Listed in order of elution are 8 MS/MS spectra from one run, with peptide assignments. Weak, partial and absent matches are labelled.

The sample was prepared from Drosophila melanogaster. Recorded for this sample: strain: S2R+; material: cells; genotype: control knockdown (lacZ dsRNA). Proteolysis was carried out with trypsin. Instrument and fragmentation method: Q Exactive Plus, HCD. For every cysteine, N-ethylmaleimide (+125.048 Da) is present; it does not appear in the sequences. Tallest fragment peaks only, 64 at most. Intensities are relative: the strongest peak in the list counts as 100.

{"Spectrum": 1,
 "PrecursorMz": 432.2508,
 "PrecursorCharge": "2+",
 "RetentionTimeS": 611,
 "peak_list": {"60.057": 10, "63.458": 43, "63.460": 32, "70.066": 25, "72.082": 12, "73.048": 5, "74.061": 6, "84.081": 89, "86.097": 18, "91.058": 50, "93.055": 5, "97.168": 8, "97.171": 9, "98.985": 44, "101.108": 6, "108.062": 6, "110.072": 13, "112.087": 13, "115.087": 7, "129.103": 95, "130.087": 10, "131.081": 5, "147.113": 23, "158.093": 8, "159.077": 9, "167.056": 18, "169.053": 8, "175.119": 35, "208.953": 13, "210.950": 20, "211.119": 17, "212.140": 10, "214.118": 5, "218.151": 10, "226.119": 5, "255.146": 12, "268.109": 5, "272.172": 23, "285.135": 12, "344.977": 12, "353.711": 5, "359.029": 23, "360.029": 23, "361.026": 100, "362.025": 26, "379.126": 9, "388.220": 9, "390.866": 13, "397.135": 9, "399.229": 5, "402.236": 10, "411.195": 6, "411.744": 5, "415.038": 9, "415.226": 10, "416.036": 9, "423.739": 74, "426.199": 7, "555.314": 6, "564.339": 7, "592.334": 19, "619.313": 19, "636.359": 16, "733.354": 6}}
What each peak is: no assignments
Sequence: unassigned

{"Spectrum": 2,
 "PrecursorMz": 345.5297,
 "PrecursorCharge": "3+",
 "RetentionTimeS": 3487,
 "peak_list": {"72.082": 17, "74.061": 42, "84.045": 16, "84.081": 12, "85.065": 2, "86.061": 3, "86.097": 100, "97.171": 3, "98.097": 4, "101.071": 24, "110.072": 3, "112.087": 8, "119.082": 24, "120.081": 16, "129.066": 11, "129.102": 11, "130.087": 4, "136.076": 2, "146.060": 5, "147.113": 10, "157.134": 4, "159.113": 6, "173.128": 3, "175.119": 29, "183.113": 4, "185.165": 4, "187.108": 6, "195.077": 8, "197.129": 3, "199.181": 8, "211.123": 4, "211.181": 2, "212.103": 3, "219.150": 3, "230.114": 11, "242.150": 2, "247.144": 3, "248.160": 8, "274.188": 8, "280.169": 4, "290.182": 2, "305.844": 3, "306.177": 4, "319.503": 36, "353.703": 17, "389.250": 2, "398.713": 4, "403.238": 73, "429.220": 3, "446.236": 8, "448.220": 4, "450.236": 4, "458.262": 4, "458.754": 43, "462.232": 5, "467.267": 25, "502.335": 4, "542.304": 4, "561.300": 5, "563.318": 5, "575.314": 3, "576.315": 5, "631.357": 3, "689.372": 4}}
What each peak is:
mz,ion
175.119,y1
280.169,y4++
353.703,y5++
403.238,y6++
467.267,y7++
230.114,b2
429.220,y3-NH3
542.304,y4-NH3
689.372,y5-NH3
458.262,y7-H2O++
458.754,y7-NH3++
212.103,b2-H2O
74.061,a1
219.150,internal-VF-CO
247.144,internal-VF
72.082,V immonium
84.045,Q-NH3 immonium
86.097,L/I immonium
101.071,Q immonium
112.087,R-NH3 immonium
120.081,F immonium
Sequence: TQVFLRDR
Conf.: 0.90
Alternative assignments: none found

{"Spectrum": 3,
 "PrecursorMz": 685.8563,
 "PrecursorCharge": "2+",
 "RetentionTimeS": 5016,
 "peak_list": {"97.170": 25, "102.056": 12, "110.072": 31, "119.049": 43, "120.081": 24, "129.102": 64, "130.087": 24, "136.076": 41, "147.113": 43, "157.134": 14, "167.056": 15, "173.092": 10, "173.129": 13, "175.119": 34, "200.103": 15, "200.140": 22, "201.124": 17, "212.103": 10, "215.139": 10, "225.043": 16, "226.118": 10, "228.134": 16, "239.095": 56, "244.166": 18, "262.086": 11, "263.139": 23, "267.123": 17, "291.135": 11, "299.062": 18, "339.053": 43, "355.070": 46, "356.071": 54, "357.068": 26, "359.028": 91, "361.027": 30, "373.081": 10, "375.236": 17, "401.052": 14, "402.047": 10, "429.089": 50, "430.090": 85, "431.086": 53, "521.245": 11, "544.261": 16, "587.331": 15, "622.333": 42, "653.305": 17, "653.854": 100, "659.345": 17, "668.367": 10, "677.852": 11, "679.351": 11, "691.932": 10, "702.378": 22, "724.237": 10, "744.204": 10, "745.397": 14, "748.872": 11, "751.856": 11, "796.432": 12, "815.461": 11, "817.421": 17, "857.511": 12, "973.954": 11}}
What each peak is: no assignments
Sequence: no peptide assigned

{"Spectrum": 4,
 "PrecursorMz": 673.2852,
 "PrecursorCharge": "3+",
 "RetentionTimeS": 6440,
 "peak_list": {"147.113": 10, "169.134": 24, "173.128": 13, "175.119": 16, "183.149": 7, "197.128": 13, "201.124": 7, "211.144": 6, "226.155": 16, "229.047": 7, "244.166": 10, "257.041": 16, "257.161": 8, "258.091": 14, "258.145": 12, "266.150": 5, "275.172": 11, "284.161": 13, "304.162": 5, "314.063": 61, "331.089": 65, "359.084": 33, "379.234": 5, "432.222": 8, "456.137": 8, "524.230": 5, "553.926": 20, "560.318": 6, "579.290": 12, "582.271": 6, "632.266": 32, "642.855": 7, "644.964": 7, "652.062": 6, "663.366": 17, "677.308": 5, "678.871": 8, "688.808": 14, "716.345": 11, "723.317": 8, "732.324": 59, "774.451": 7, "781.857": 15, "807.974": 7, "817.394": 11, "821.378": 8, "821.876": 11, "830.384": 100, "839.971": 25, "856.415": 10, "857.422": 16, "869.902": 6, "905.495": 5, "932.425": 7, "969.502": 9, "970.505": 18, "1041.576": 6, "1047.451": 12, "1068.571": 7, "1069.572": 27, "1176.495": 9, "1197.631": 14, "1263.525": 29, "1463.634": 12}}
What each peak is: no assignments
Sequence: none found

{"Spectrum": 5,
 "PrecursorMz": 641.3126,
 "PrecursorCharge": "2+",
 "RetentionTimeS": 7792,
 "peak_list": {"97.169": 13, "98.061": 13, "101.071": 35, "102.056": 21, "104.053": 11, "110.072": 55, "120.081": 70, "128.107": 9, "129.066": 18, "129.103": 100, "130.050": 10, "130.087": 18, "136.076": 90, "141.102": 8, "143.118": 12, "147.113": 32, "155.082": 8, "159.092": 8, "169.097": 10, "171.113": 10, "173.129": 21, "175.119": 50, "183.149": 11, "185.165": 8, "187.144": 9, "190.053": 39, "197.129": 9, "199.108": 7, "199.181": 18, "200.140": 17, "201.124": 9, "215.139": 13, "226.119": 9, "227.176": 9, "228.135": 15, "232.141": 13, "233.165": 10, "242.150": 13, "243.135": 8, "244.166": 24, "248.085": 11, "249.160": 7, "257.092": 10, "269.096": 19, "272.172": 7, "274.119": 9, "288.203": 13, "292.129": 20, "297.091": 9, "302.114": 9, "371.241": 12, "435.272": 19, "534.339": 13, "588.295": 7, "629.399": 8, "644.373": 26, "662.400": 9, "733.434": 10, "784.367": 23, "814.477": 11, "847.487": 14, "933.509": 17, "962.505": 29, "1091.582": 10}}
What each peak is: no assignments
Sequence: no peptide assigned

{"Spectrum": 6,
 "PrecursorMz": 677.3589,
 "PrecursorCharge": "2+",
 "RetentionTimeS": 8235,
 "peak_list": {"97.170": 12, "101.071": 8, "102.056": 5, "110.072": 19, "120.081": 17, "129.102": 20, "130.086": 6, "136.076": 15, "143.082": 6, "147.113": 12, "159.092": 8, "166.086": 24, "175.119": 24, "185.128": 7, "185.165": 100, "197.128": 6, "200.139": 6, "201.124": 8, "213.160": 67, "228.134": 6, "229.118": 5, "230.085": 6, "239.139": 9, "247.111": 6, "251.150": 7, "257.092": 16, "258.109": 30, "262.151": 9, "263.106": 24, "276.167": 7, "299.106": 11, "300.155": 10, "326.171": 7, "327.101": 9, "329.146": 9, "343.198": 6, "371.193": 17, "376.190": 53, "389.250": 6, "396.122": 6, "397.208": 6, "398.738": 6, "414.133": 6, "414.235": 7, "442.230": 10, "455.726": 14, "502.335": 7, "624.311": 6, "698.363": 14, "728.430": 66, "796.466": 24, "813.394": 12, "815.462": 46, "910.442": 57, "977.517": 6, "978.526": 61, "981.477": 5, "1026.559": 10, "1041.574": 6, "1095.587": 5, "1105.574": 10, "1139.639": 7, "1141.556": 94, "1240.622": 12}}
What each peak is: no assignments
Sequence: no confident match

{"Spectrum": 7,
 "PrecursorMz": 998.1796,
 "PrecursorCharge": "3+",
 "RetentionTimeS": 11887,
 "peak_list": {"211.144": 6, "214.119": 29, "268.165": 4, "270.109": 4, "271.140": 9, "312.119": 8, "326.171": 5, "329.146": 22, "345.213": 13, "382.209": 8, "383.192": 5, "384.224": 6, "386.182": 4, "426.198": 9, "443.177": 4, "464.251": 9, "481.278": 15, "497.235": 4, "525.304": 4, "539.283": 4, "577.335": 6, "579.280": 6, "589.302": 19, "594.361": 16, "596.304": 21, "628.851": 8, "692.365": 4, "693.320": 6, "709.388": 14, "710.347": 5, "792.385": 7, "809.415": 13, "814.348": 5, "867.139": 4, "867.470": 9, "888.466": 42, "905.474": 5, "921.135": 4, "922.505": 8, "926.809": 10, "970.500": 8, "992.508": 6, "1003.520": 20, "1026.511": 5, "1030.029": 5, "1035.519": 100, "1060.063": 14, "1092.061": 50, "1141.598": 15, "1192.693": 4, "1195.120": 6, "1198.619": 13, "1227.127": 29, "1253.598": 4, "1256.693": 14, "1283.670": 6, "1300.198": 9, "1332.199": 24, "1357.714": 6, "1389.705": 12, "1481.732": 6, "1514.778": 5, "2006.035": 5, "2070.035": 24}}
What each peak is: no assignments
Sequence: no peptide assigned

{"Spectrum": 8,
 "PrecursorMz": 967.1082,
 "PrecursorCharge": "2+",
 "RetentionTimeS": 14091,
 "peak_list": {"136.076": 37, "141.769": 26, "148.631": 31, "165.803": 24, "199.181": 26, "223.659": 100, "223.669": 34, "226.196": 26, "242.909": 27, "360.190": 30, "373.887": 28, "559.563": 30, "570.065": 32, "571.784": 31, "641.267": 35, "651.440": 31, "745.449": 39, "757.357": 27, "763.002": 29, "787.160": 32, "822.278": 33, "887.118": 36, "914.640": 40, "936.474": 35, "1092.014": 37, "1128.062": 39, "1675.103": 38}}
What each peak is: no assignments
Sequence: not identified